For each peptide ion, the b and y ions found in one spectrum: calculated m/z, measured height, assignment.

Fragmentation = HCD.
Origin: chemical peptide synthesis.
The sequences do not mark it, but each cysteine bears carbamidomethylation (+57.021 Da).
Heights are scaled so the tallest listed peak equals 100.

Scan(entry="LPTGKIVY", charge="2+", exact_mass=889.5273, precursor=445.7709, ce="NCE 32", x=[182.081, 211.144, 249.158, 281.150, 312.192, 369.213, 389.229, 394.234, 497.308, 522.329, 579.350, 610.392, 680.398, 709.461, 777.451], height=[50, 12, 2, 11, 2, 1, 100, 2, 45, 4, 20, 7, 34, 5, 14], annotation=["y1", "b2", "b5^2", "y2", "b3", "b4", "y7^2", "y3", "b5", "y4", "y5", "b6", "y6", "b7", "y7"])

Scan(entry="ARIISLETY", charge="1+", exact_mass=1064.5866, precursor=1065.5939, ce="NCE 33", x=[182.081, 228.146, 283.129, 341.230, 412.171, 454.314, 541.346, 612.288, 654.430, 725.372, 783.472, 884.520], height=[7, 29, 14, 14, 5, 19, 20, 5, 14, 4, 100, 34], annotation=["y1", "b2", "y2", "b3", "y3", "b4", "b5", "y5", "b6", "y6", "b7", "b8"])

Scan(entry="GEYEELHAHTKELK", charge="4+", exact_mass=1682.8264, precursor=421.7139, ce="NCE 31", x=[147.113, 187.071, 260.197, 309.695, 321.851, 359.545, 378.224, 413.743, 482.272, 513.248, 517.334, 538.814, 603.336, 618.382, 667.857, 755.441, 826.478, 963.537], height=[86, 69, 100, 6, 5, 6, 5, 25, 82, 5, 18, 37, 74, 28, 85, 34, 54, 17], annotation=["y1", "b2", "y2", "y5^2", "y8^3", "y9^3", "y6^2", "y7^2", "y8^2", "b13^3", "y4", "y9^2", "y10^2", "y5", "y11^2", "y6", "y7", "y8"])

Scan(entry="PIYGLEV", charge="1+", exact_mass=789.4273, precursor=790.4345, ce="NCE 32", x=[211.144, 247.129, 360.213, 374.207, 417.234, 431.229, 544.313, 580.298, 673.356], height=[100, 13, 6, 45, 4, 100, 40, 23, 35], annotation=["b2", "y2", "y3", "b3", "y4", "b4", "b5", "y5", "b6"])

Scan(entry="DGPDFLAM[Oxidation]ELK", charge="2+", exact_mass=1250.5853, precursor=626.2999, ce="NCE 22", x=[147.113, 173.056, 260.197, 270.108, 385.135, 389.239, 532.204, 536.275, 540.276, 568.786, 607.312, 645.288, 716.325, 720.396, 863.360, 867.464, 982.491, 992.403, 1079.544, 1105.487], height=[11, 2, 6, 4, 11, 6, 19, 12, 100, 15, 46, 16, 5, 47, 3, 22, 10, 4, 3, 7], annotation=["y1", "b2", "y2", "b3", "b4", "y3", "b5", "y4", "y9^2", "y10^2", "y5", "b6", "b7", "y6", "b8", "y7", "y8", "b9", "y9", "b10"])

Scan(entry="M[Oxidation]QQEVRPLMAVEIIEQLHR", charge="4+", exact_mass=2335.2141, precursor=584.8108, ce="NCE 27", x=[175.119, 276.101, 312.178, 341.685, 394.690, 398.227, 404.160, 425.262, 454.769, 519.291, 553.320, 568.991, 600.797, 602.014, 645.028, 650.331, 682.363, 687.714, 714.852, 721.375, 730.400, 771.394, 774.932, 795.447, 827.936, 908.531], height=[21, 14, 21, 14, 7, 14, 7, 14, 14, 18, 39, 7, 46, 32, 39, 39, 82, 68, 100, 7, 14, 18, 11, 36, 7, 14], annotation=["y1", "b2", "y2", "y5^2", "b6^2", "y6^2", "b3", "y3", "y7^2", "y8^2", "y4", "y14^3", "b10^2", "y15^3", "y16^3", "b11^2", "y5", "y17^3", "b12^2", "b18^3", "y18^3", "b13^2", "y13^2", "y6", "b14^2", "y7"])

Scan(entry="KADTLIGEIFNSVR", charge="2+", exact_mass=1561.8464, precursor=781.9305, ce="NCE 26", x=[175.119, 200.139, 274.187, 315.166, 361.219, 416.214, 475.262, 529.298, 622.331, 642.382, 699.404, 717.883, 735.415, 828.446, 864.457, 921.479, 941.530, 1034.563, 1088.599, 1147.647, 1248.695, 1363.722, 1388.742, 1434.759], height=[9, 8, 2, 21, 4, 7, 6, 33, 15, 48, 6, 2, 16, 10, 13, 100, 8, 58, 3, 15, 15, 13, 2, 12], annotation=["y1", "b2", "y2", "b3", "y3", "b4", "y4", "b5", "y5", "b6", "b7", "y13^2", "y6", "b8", "y7", "y8", "b9", "y9", "b10", "y10", "y11", "y12", "b13", "y13"])

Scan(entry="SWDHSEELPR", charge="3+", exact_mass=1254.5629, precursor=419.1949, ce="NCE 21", x=[136.589, 175.119, 272.172, 274.119, 307.122, 365.690, 371.643, 385.256, 434.220, 436.164, 491.733, 514.298, 526.204, 584.773, 643.341, 730.373, 742.279, 871.322], height=[2, 3, 18, 17, 1, 2, 3, 8, 9, 4, 100, 11, 1, 32, 3, 7, 2, 6], annotation=["y2^2", "y1", "y2", "b2", "b5^2", "y6^2", "b6^2", "y3", "y7^2", "b7^2", "y8^2", "y4", "b4", "y9^2", "y5", "y6", "b6", "b7"])

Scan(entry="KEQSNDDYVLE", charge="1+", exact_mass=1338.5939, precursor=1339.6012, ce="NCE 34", x=[258.145, 261.145, 360.213, 386.203, 473.235, 523.276, 587.278, 638.303, 702.305, 817.332, 980.396, 1079.464, 1082.464, 1192.548], height=[14, 5, 2, 34, 18, 1, 22, 2, 75, 100, 60, 78, 1, 34], annotation=["b2", "y2", "y3", "b3", "b4", "y4", "b5", "y5", "b6", "b7", "b8", "b9", "y9", "b10"])